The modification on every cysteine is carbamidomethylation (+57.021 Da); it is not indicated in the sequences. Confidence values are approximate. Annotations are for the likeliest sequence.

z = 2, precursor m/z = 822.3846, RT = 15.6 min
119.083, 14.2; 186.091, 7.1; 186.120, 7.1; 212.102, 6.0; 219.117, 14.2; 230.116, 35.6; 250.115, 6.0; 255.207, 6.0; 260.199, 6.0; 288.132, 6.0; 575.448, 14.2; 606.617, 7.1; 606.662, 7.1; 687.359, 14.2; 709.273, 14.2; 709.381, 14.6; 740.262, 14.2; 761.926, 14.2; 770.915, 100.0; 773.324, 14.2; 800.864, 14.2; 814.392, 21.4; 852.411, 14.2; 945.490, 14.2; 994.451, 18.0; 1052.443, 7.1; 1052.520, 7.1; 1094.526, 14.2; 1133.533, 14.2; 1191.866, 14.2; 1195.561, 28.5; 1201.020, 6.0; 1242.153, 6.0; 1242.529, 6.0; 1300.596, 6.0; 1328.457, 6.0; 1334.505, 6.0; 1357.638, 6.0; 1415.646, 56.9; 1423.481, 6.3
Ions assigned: 260.199 y2; 994.451 y9; 1357.638 y12; 230.116 b2; 212.102 b2-H2O
First choice: TQGYTVSDCTAEALK (90%)
Modifications: only the fixed ones
Calculated mass: 1642.7509 Da
Error: +2.3 ppm
Cleavages seen: 4 of 14
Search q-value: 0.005
Observed mass: 1642.755 Da
Stretches of unproven order: T1-Q2, Y4-V6, S7-A13, L14-K15

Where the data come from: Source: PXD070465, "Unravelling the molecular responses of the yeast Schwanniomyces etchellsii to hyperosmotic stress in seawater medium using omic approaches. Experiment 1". Sample conditions: organism: Schwanniomyces etchellsii; strain: CECT 11406; material: yeast cells. The proteins underwent trypsin digestion. Data acquired on TripleTOF 6600+.